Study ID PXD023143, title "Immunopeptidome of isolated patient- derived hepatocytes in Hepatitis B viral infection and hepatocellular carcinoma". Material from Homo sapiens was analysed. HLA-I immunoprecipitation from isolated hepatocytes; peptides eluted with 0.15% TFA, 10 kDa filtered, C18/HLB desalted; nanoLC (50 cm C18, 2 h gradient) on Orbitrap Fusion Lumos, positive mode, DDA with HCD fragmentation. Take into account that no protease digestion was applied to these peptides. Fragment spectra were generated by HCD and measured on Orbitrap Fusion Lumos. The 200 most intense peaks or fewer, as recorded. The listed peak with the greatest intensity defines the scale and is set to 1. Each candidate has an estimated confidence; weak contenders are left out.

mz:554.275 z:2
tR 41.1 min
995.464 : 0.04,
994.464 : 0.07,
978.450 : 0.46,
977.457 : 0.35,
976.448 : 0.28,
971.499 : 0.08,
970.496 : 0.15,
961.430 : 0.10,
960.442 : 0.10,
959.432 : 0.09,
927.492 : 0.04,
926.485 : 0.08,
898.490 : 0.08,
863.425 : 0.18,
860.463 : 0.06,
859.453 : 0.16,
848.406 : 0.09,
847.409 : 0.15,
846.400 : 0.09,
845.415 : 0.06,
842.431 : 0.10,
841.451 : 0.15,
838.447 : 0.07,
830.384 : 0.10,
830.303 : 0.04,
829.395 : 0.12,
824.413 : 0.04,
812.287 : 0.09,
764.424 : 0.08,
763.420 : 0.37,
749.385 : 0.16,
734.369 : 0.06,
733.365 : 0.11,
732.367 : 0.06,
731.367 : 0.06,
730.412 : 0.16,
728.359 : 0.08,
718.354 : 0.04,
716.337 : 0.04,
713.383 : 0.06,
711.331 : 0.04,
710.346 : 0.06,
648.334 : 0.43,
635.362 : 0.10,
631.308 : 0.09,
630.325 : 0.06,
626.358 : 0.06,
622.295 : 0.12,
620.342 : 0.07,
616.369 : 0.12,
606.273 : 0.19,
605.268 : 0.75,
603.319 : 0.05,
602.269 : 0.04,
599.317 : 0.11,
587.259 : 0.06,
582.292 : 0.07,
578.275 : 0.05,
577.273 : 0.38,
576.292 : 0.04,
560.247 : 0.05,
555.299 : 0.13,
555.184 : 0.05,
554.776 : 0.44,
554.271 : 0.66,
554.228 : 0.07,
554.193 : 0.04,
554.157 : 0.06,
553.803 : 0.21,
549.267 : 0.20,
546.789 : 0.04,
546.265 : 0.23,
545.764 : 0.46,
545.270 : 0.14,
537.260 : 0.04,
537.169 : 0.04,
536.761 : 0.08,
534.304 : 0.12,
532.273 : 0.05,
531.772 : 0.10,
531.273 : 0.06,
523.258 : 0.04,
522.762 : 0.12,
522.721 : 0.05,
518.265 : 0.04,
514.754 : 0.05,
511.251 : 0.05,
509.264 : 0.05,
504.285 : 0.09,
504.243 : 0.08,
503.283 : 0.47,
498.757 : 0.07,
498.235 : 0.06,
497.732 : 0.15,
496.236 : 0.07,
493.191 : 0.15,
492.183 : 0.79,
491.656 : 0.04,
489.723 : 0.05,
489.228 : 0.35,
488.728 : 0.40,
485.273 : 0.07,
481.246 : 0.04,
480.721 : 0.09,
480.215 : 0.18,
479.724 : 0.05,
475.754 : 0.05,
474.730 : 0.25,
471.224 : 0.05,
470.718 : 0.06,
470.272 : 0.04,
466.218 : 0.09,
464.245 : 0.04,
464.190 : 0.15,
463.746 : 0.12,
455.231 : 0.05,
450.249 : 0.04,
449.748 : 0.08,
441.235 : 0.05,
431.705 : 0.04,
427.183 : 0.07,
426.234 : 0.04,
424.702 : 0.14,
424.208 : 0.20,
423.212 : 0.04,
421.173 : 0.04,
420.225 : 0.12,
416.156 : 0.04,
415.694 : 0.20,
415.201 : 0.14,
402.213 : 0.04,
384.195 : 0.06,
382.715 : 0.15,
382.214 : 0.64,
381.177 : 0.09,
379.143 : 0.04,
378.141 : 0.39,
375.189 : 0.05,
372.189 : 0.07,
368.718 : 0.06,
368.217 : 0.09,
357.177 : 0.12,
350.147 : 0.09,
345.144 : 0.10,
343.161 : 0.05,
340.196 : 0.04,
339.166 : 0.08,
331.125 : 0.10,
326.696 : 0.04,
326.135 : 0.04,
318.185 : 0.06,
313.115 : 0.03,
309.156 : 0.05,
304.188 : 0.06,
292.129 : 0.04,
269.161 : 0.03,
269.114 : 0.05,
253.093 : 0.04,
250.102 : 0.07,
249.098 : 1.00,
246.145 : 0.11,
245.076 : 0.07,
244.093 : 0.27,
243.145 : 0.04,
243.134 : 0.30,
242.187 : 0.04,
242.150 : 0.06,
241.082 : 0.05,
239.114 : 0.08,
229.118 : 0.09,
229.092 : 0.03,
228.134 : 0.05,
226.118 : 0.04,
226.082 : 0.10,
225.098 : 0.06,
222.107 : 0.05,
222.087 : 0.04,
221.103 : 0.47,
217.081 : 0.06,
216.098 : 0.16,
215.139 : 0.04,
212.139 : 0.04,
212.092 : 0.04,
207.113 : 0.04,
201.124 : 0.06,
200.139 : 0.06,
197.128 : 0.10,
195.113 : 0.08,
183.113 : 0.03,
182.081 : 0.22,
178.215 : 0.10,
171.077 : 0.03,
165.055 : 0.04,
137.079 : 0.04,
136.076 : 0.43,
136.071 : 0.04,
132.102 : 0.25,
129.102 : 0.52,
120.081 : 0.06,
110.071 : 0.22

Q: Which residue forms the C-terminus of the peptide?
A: L/I (leucine or isoleucine).

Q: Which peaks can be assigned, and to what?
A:
immonium H 110.071
y1 132.102
internal NI-CO 200.139
internal EN-CO 216.098
a2 221.103
a2 13C 222.107
internal EN-H2O 226.082
internal NI 228.134
internal IK 242.187
y2-H2O 243.134
internal KN 243.145
internal EN 244.093
b2 249.098
b2 13C 250.102
a3 350.147
y3-H2O 357.177
internal KNE 372.189
y3 375.189
b3 378.141
b3 13C 379.143
b7-H2O²⁺ 415.201
b7-NH3²⁺ 415.694
b7²⁺ 424.208
a4 464.190
internal NIKN 470.272
b8-H2O²⁺ 479.724
b8-NH3²⁺ 480.215
b8-NH3²⁺ 13C 480.721
y4-H2O 485.273
b8²⁺ 488.728
b8²⁺ 13C 489.228
b4 492.183
b4 13C 493.191
y8²⁺ 498.757
y4 503.283
y4 13C 504.285
precursor-H2O²⁺ 545.270
precursor-NH3²⁺ 545.764
precursor-NH3²⁺ 13C 546.265
a5 577.273
a5 13C 578.275
b5-H2O 587.259
b5 605.268
b5 13C 606.273
y5 616.369
y6-NH3 713.383
b6-NH3 716.337
y6 730.412
b6 733.365
b6 13C 734.369
b7-H2O 829.395
b7-NH3 830.384
y7-NH3 842.431
b7 847.409
b7 13C 848.406
y7 859.453
y7 13C 860.463
b8 976.448

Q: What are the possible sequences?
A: (-17.03)-QHENIKNEI (confidence 99%)
Likely interfering peptide: HERIVQYY [z=2] - y1 182.081, y2 345.144, b3 423.212, b5 635.362, b6 763.420, b7 926.485, y7 970.496